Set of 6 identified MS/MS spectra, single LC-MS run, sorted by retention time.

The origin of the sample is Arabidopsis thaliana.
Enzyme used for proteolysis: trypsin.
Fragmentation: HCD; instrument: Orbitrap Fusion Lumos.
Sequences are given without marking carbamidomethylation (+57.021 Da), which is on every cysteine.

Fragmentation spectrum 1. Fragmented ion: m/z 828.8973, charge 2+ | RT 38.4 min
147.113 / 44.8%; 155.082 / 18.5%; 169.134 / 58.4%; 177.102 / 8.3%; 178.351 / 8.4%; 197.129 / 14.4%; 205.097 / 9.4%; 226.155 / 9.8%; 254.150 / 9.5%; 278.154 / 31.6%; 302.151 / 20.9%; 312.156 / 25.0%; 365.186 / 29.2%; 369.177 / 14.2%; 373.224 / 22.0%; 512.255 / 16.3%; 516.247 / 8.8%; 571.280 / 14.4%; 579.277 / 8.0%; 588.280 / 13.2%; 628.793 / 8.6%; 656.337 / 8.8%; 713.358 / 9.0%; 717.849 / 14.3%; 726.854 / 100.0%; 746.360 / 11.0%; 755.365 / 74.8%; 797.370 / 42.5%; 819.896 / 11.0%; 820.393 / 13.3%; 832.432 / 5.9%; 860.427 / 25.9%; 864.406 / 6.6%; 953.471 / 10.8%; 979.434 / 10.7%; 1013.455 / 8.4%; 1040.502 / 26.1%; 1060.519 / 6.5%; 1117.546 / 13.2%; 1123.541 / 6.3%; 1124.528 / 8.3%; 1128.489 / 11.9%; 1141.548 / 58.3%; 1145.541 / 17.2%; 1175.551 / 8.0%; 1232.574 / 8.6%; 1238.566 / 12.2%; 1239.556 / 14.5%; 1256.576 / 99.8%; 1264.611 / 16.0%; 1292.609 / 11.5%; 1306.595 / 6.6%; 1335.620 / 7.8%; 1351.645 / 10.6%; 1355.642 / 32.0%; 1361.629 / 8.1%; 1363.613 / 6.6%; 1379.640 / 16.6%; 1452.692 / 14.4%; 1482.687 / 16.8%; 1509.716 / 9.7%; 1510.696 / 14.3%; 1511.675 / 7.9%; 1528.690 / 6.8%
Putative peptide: FGPVDTSRPGMFSMK
Conf.: almost certain
Matched peaks:
147.113 / 44.8% <y1>; 155.082 / 18.5% <int. GP>; 169.134 / 58.4% <int. PV-CO>; 177.102 / 8.3% <a2>; 178.351 / 8.4% <unassigned>; 197.129 / 14.4% <int. PV>; 205.097 / 9.4% <b2>; 226.155 / 9.8% <unassigned>; 254.150 / 9.5% <int. GPV>; 278.154 / 31.6% <y2>; 302.151 / 20.9% <b3>; 312.156 / 25.0% <int. PVD>; 365.186 / 29.2% <y3>; 369.177 / 14.2% <int. GPVD>; 373.224 / 22.0% <unassigned>; 512.255 / 16.3% <y4>; 516.247 / 8.8% <b5>; 571.280 / 14.4% <y10++>; 579.277 / 8.0% <unassigned>; 588.280 / 13.2% <unassigned>; 628.793 / 8.6% <y11++>; 656.337 / 8.8% <int. PVDTSR>; 713.358 / 9.0% <unassigned>; 717.849 / 14.3% <y13-H2O++>; 726.854 / 100.0% <y13++>; 746.360 / 11.0% <y14-H2O++>; 755.365 / 74.8% <y14++>; 797.370 / 42.5% <y7>; 819.896 / 11.0% <parent-H2O++>; 820.393 / 13.3% <parent-NH3++>; 832.432 / 5.9% <a8>; 860.427 / 25.9% <b8>; 864.406 / 6.6% <unassigned>; 953.471 / 10.8% <y8>; 979.434 / 10.7% <unassigned>; 1013.455 / 8.4% <unassigned>; 1040.502 / 26.1% <y9>; 1060.519 / 6.5% <unassigned>; 1117.546 / 13.2% <a11>; 1123.541 / 6.3% <y10-H2O>; 1124.528 / 8.3% <y10-NH3>; 1128.489 / 11.9% <unassigned>; 1141.548 / 58.3% <y10>; 1145.541 / 17.2% <b11>; 1175.551 / 8.0% <unassigned>; 1232.574 / 8.6% <unassigned>; 1238.566 / 12.2% <y11-H2O>; 1239.556 / 14.5% <y11-NH3>; 1256.576 / 99.8% <y11>; 1264.611 / 16.0% <a12>; 1292.609 / 11.5% <b12>; 1306.595 / 6.6% <unassigned>; 1335.620 / 7.8% <unassigned>; 1351.645 / 10.6% <a13>; 1355.642 / 32.0% <y12>; 1361.629 / 8.1% <b13-H2O>; 1363.613 / 6.6% <unassigned>; 1379.640 / 16.6% <b13>; 1452.692 / 14.4% <y13>; 1482.687 / 16.8% <a14>; 1509.716 / 9.7% <y14>; 1510.696 / 14.3% <b14>; 1511.675 / 7.9% <unassigned>; 1528.690 / 6.8% <unassigned>

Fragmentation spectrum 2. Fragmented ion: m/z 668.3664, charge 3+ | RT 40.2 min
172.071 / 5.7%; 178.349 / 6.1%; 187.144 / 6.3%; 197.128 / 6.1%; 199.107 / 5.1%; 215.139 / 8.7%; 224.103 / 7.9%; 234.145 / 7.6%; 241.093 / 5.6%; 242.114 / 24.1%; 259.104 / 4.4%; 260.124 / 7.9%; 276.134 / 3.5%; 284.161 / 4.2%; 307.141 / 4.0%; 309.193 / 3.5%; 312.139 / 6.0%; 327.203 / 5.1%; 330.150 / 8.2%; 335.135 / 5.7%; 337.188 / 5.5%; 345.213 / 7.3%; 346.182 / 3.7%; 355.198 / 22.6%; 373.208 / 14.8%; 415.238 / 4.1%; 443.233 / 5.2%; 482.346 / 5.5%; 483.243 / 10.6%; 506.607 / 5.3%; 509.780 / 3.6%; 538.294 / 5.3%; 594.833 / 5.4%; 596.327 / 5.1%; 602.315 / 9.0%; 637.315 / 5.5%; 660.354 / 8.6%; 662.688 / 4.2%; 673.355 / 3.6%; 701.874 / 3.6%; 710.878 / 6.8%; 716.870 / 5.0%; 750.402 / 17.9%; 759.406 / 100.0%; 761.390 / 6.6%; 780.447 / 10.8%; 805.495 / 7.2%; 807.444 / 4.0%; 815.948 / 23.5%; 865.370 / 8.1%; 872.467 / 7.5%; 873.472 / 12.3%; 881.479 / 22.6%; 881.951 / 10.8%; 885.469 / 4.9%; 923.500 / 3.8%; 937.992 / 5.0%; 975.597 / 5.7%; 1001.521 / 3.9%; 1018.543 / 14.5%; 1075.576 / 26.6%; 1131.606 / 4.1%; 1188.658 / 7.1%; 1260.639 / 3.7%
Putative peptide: ASTIIPTMIGHTIAIHNGR
Conf.: almost certain
Matched peaks:
172.071 / 5.7% <int. NG>; 178.349 / 6.1% <unassigned>; 187.144 / 6.3% <int. TI-CO>; 197.128 / 6.1% <int. TI-H2O>; 199.107 / 5.1% <int. PT>; 215.139 / 8.7% <int. TI>; 224.103 / 7.9% <unassigned>; 234.145 / 7.6% <unassigned>; 241.093 / 5.6% <unassigned>; 242.114 / 24.1% <b3-H2O>; 259.104 / 4.4% <unassigned>; 260.124 / 7.9% <b3>; 276.134 / 3.5% <unassigned>; 284.161 / 4.2% <unassigned>; 307.141 / 4.0% <unassigned>; 309.193 / 3.5% <unassigned>; 312.139 / 6.0% <int. PTM-H2O>; 327.203 / 5.1% <unassigned>; 330.150 / 8.2% <int. PTM>; 335.135 / 5.7% <unassigned>; 337.188 / 5.5% <unassigned>; 345.213 / 7.3% <a4>; 346.182 / 3.7% <y3>; 355.198 / 22.6% <b4-H2O>; 373.208 / 14.8% <b4>; 415.238 / 4.1% <unassigned>; 443.233 / 5.2% <int. IPTM>; 482.346 / 5.5% <unassigned>; 483.243 / 10.6% <y4>; 506.607 / 5.3% <unassigned>; 509.780 / 3.6% <y9++>; 538.294 / 5.3% <y10++>; 594.833 / 5.4% <y11++>; 596.327 / 5.1% <y5>; 602.315 / 9.0% <unassigned>; 637.315 / 5.5% <int. PTMIGH>; 660.354 / 8.6% <y12++>; 662.688 / 4.2% <parent-NH3+++>; 673.355 / 3.6% <unassigned>; 701.874 / 3.6% <y13-H2O++>; 710.878 / 6.8% <y13++>; 716.870 / 5.0% <unassigned>; 750.402 / 17.9% <y14-H2O++>; 759.406 / 100.0% <y14++>; 761.390 / 6.6% <unassigned>; 780.447 / 10.8% <y7>; 805.495 / 7.2% <unassigned>; 807.444 / 4.0% <unassigned>; 815.948 / 23.5% <y15++>; 865.370 / 8.1% <unassigned>; 872.467 / 7.5% <unassigned>; 873.472 / 12.3% <unassigned>; 881.479 / 22.6% <unassigned>; 881.951 / 10.8% <unassigned>; 885.469 / 4.9% <unassigned>; 923.500 / 3.8% <unassigned>; 937.992 / 5.0% <unassigned>; 975.597 / 5.7% <unassigned>; 1001.521 / 3.9% <y9-NH3>; 1018.543 / 14.5% <unassigned>; 1075.576 / 26.6% <y10>; 1131.606 / 4.1% <unassigned>; 1188.658 / 7.1% <y11>; 1260.639 / 3.7% <unassigned>

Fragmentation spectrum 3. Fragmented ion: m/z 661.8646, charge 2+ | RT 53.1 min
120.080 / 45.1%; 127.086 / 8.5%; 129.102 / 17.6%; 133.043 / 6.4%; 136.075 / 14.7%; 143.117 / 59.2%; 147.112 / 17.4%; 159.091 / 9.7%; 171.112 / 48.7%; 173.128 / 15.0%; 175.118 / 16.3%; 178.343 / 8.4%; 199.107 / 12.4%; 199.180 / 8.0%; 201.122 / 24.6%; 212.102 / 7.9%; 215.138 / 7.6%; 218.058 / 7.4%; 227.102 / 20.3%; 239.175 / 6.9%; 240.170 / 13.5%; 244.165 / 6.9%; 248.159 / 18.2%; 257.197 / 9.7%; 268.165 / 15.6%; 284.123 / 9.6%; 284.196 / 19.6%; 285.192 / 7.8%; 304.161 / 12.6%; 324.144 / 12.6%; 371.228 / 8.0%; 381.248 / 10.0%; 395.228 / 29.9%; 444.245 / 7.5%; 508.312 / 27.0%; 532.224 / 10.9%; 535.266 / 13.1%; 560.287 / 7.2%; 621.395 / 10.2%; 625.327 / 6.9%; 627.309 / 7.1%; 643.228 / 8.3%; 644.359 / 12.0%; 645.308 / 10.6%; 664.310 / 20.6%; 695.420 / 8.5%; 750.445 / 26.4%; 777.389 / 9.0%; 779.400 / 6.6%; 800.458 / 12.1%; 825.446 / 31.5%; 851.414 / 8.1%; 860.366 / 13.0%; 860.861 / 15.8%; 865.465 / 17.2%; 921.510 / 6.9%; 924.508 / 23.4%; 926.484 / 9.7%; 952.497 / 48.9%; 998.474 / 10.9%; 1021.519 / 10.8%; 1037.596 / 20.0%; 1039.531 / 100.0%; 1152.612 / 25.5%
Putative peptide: GLLSSDEILFTK
Conf.: almost certain
Matched peaks:
120.080 / 45.1% <Imm-F>; 127.086 / 8.5% <unassigned>; 129.102 / 17.6% <y1-H2O>; 133.043 / 6.4% <unassigned>; 136.075 / 14.7% <unassigned>; 143.117 / 59.2% <a2>; 147.112 / 17.4% <y1>; 159.091 / 9.7% <unassigned>; 171.112 / 48.7% <b2>; 173.128 / 15.0% <int. LS-CO>; 175.118 / 16.3% <unassigned>; 178.343 / 8.4% <unassigned>; 199.107 / 12.4% <unassigned>; 199.180 / 8.0% <unassigned>; 201.122 / 24.6% <int. LS>; 212.102 / 7.9% <unassigned>; 215.138 / 7.6% <unassigned>; 218.058 / 7.4% <unassigned>; 227.102 / 20.3% <unassigned>; 239.175 / 6.9% <unassigned>; 240.170 / 13.5% <unassigned>; 244.165 / 6.9% <unassigned>; 248.159 / 18.2% <y2>; 257.197 / 9.7% <unassigned>; 268.165 / 15.6% <unassigned>; 284.123 / 9.6% <unassigned>; 284.196 / 19.6% <b3>; 285.192 / 7.8% <unassigned>; 304.161 / 12.6% <unassigned>; 324.144 / 12.6% <unassigned>; 371.228 / 8.0% <b4>; 381.248 / 10.0% <unassigned>; 395.228 / 29.9% <y3>; 444.245 / 7.5% <unassigned>; 508.312 / 27.0% <y4>; 532.224 / 10.9% <unassigned>; 535.266 / 13.1% <unassigned>; 560.287 / 7.2% <unassigned>; 621.395 / 10.2% <y5>; 625.327 / 6.9% <unassigned>; 627.309 / 7.1% <unassigned>; 643.228 / 8.3% <unassigned>; 644.359 / 12.0% <unassigned>; 645.308 / 10.6% <unassigned>; 664.310 / 20.6% <unassigned>; 695.420 / 8.5% <unassigned>; 750.445 / 26.4% <y6>; 777.389 / 9.0% <unassigned>; 779.400 / 6.6% <unassigned>; 800.458 / 12.1% <unassigned>; 825.446 / 31.5% <unassigned>; 851.414 / 8.1% <unassigned>; 860.366 / 13.0% <unassigned>; 860.861 / 15.8% <unassigned>; 865.465 / 17.2% <y7>; 921.510 / 6.9% <unassigned>; 924.508 / 23.4% <unassigned>; 926.484 / 9.7% <unassigned>; 952.497 / 48.9% <y8>; 998.474 / 10.9% <unassigned>; 1021.519 / 10.8% <y9-H2O>; 1037.596 / 20.0% <unassigned>; 1039.531 / 100.0% <y9>; 1152.612 / 25.5% <y10>

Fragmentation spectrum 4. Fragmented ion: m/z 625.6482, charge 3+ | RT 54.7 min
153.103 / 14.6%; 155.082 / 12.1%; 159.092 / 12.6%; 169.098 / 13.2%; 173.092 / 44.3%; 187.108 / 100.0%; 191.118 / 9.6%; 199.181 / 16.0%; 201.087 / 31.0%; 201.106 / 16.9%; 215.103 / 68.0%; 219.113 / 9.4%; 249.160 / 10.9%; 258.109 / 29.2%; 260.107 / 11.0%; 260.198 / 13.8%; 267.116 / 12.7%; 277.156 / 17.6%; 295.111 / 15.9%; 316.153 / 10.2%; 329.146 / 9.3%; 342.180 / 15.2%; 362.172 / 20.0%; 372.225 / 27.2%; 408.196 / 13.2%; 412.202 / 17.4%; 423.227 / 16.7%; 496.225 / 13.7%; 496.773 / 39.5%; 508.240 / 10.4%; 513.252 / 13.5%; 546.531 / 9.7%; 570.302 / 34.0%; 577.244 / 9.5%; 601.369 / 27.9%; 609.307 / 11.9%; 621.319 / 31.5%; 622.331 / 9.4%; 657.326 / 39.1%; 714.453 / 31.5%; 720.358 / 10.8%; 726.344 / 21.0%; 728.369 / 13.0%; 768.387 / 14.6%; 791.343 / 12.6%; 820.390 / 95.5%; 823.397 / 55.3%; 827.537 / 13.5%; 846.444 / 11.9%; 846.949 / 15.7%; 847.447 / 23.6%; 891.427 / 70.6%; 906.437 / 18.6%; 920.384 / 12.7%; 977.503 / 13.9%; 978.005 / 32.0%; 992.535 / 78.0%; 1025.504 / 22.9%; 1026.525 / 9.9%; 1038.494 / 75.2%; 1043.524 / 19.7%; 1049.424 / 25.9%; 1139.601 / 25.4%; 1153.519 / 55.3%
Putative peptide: AEGAMYLFPCLHLPQK
Conf.: highly likely
Matched peaks:
153.103 / 14.6% <unassigned>; 155.082 / 12.1% <unassigned>; 159.092 / 12.6% <unassigned>; 169.098 / 13.2% <unassigned>; 173.092 / 44.3% <a2>; 187.108 / 100.0% <unassigned>; 191.118 / 9.6% <unassigned>; 199.181 / 16.0% <unassigned>; 201.087 / 31.0% <b2>; 201.106 / 16.9% <unassigned>; 215.103 / 68.0% <unassigned>; 219.113 / 9.4% <unassigned>; 249.160 / 10.9% <unassigned>; 258.109 / 29.2% <b3>; 260.107 / 11.0% <unassigned>; 260.198 / 13.8% <unassigned>; 267.116 / 12.7% <unassigned>; 277.156 / 17.6% <unassigned>; 295.111 / 15.9% <unassigned>; 316.153 / 10.2% <unassigned>; 329.146 / 9.3% <b4>; 342.180 / 15.2% <unassigned>; 362.172 / 20.0% <unassigned>; 372.225 / 27.2% <y3>; 408.196 / 13.2% <unassigned>; 412.202 / 17.4% <unassigned>; 423.227 / 16.7% <unassigned>; 496.225 / 13.7% <unassigned>; 496.773 / 39.5% <y8++>; 508.240 / 10.4% <unassigned>; 513.252 / 13.5% <unassigned>; 546.531 / 9.7% <unassigned>; 570.302 / 34.0% <y9++>; 577.244 / 9.5% <unassigned>; 601.369 / 27.9% <unassigned>; 609.307 / 11.9% <unassigned>; 621.319 / 31.5% <unassigned>; 622.331 / 9.4% <unassigned>; 657.326 / 39.1% <unassigned>; 714.453 / 31.5% <unassigned>; 720.358 / 10.8% <unassigned>; 726.344 / 21.0% <unassigned>; 728.369 / 13.0% <unassigned>; 768.387 / 14.6% <unassigned>; 791.343 / 12.6% <unassigned>; 820.390 / 95.5% <unassigned>; 823.397 / 55.3% <unassigned>; 827.537 / 13.5% <unassigned>; 846.444 / 11.9% <unassigned>; 846.949 / 15.7% <unassigned>; 847.447 / 23.6% <unassigned>; 891.427 / 70.6% <unassigned>; 906.437 / 18.6% <unassigned>; 920.384 / 12.7% <unassigned>; 977.503 / 13.9% <unassigned>; 978.005 / 32.0% <unassigned>; 992.535 / 78.0% <y8>; 1025.504 / 22.9% <unassigned>; 1026.525 / 9.9% <unassigned>; 1038.494 / 75.2% <unassigned>; 1043.524 / 19.7% <unassigned>; 1049.424 / 25.9% <unassigned>; 1139.601 / 25.4% <y9>; 1153.519 / 55.3% <unassigned>

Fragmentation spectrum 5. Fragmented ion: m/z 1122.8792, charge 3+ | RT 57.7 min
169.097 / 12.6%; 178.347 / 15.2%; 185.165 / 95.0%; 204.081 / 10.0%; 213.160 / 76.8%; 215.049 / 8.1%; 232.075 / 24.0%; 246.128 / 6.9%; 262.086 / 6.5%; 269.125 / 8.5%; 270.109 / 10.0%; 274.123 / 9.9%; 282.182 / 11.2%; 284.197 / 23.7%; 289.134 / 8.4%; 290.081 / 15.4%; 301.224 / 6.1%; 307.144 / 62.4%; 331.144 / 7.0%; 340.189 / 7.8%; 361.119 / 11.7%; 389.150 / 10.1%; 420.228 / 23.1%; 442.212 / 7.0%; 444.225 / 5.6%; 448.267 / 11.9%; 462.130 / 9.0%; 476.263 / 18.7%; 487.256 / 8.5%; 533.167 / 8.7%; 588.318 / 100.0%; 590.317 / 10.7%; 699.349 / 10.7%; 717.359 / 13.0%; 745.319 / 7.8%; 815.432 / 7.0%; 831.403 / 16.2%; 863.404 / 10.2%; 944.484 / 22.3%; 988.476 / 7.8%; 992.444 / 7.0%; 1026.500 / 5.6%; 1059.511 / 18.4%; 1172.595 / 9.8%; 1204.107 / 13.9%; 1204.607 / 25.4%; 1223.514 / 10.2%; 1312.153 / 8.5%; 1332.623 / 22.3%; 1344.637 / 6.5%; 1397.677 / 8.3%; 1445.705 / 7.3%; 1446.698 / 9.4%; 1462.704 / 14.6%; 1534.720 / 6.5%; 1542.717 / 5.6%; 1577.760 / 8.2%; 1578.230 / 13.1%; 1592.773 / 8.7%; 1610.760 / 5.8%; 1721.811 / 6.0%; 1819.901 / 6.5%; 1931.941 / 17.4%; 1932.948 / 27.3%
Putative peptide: IVACEGDTNPALGHPIEFICLDLNEPAICK
Conf.: almost certain
Matched peaks:
169.097 / 12.6% <int. PA>; 178.347 / 15.2% <unassigned>; 185.165 / 95.0% <a2>; 204.081 / 10.0% <int. AC-CO>; 213.160 / 76.8% <b2>; 215.049 / 8.1% <unassigned>; 232.075 / 24.0% <int. AC>; 246.128 / 6.9% <int. IC-CO>; 262.086 / 6.5% <int. CE-CO>; 269.125 / 8.5% <unassigned>; 270.109 / 10.0% <unassigned>; 274.123 / 9.9% <int. IC>; 282.182 / 11.2% <int. PAL>; 284.197 / 23.7% <b3>; 289.134 / 8.4% <y2-H2O>; 290.081 / 15.4% <int. CE>; 301.224 / 6.1% <unassigned>; 307.144 / 62.4% <y2>; 331.144 / 7.0% <int. VAC>; 340.189 / 7.8% <unassigned>; 361.119 / 11.7% <int. ACE>; 389.150 / 10.1% <int. CLD>; 420.228 / 23.1% <y3>; 442.212 / 7.0% <int. PAIC>; 444.225 / 5.6% <b4>; 448.267 / 11.9% <unassigned>; 462.130 / 9.0% <int. CEGD>; 476.263 / 18.7% <int. PALGH>; 487.256 / 8.5% <int. PIEF>; 533.167 / 8.7% <unassigned>; 588.318 / 100.0% <y5>; 590.317 / 10.7% <unassigned>; 699.349 / 10.7% <y6-H2O>; 717.359 / 13.0% <y6>; 745.319 / 7.8% <b7>; 815.432 / 7.0% <unassigned>; 831.403 / 16.2% <y7>; 863.404 / 10.2% <unassigned>; 944.484 / 22.3% <y8>; 988.476 / 7.8% <unassigned>; 992.444 / 7.0% <unassigned>; 1026.500 / 5.6% <y17-NH3++>; 1059.511 / 18.4% <y9>; 1172.595 / 9.8% <y10>; 1204.107 / 13.9% <y21++>; 1204.607 / 25.4% <y21++ 13C>; 1223.514 / 10.2% <unassigned>; 1312.153 / 8.5% <unassigned>; 1332.623 / 22.3% <y11>; 1344.637 / 6.5% <unassigned>; 1397.677 / 8.3% <y25++>; 1445.705 / 7.3% <y12>; 1446.698 / 9.4% <y12 13C>; 1462.704 / 14.6% <unassigned>; 1534.720 / 6.5% <unassigned>; 1542.717 / 5.6% <unassigned>; 1577.760 / 8.2% <unassigned>; 1578.230 / 13.1% <unassigned>; 1592.773 / 8.7% <y13>; 1610.760 / 5.8% <b29++>; 1721.811 / 6.0% <y14>; 1819.901 / 6.5% <unassigned>; 1931.941 / 17.4% <y16>; 1932.948 / 27.3% <y16 13C>

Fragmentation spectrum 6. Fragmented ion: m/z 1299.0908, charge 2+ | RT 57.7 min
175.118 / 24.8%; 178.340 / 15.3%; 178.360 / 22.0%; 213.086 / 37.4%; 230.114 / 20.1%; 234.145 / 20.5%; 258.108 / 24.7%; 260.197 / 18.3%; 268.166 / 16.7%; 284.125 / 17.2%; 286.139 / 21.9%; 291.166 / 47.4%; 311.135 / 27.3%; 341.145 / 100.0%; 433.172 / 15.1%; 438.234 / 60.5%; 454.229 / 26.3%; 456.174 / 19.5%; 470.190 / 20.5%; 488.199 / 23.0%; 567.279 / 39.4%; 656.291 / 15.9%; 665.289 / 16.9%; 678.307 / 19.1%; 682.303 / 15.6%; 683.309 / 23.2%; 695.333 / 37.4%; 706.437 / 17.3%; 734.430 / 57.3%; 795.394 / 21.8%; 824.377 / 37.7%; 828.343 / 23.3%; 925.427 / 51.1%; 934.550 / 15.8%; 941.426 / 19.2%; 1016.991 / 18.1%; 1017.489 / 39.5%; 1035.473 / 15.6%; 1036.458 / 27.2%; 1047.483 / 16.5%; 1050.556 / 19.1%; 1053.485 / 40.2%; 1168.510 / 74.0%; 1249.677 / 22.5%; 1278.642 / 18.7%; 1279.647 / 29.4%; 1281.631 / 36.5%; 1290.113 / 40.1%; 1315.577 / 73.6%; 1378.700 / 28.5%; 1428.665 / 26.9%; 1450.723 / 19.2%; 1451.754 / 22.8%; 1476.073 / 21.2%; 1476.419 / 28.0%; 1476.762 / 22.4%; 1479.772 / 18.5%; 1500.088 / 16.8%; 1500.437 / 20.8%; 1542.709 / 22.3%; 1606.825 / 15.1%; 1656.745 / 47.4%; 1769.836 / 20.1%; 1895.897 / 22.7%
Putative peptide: ADVSDPDQINNLFDQTEQEFGSK
Conf.: almost certain
Matched peaks:
175.118 / 24.8% <unassigned>; 178.340 / 15.3% <unassigned>; 178.360 / 22.0% <unassigned>; 213.086 / 37.4% <int. DP>; 230.114 / 20.1% <int. QT>; 234.145 / 20.5% <y2>; 258.108 / 24.7% <int. EQ>; 260.197 / 18.3% <unassigned>; 268.166 / 16.7% <unassigned>; 284.125 / 17.2% <unassigned>; 286.139 / 21.9% <b3>; 291.166 / 47.4% <y3>; 311.135 / 27.3% <unassigned>; 341.145 / 100.0% <int. PDQ>; 433.172 / 15.1% <unassigned>; 438.234 / 60.5% <y4>; 454.229 / 26.3% <int. PDQI>; 456.174 / 19.5% <int. DPDQ>; 470.190 / 20.5% <b5-H2O>; 488.199 / 23.0% <b5>; 567.279 / 39.4% <y5>; 656.291 / 15.9% <unassigned>; 665.289 / 16.9% <unassigned>; 678.307 / 19.1% <y6-NH3>; 682.303 / 15.6% <unassigned>; 683.309 / 23.2% <unassigned>; 695.333 / 37.4% <y6>; 706.437 / 17.3% <unassigned>; 734.430 / 57.3% <unassigned>; 795.394 / 21.8% <unassigned>; 824.377 / 37.7% <y7>; 828.343 / 23.3% <b8>; 925.427 / 51.1% <y8>; 934.550 / 15.8% <unassigned>; 941.426 / 19.2% <b9>; 1016.991 / 18.1% <unassigned>; 1017.489 / 39.5% <unassigned>; 1035.473 / 15.6% <y9-H2O>; 1036.458 / 27.2% <y9-NH3>; 1047.483 / 16.5% <unassigned>; 1050.556 / 19.1% <unassigned>; 1053.485 / 40.2% <y9>; 1168.510 / 74.0% <y10>; 1249.677 / 22.5% <unassigned>; 1278.642 / 18.7% <unassigned>; 1279.647 / 29.4% <unassigned>; 1281.631 / 36.5% <unassigned>; 1290.113 / 40.1% <unassigned>; 1315.577 / 73.6% <y11>; 1378.700 / 28.5% <unassigned>; 1428.665 / 26.9% <y12>; 1450.723 / 19.2% <unassigned>; 1451.754 / 22.8% <unassigned>; 1476.073 / 21.2% <unassigned>; 1476.419 / 28.0% <unassigned>; 1476.762 / 22.4% <unassigned>; 1479.772 / 18.5% <unassigned>; 1500.088 / 16.8% <unassigned>; 1500.437 / 20.8% <unassigned>; 1542.709 / 22.3% <y13>; 1606.825 / 15.1% <unassigned>; 1656.745 / 47.4% <y14>; 1769.836 / 20.1% <y15>; 1895.897 / 22.7% <unassigned>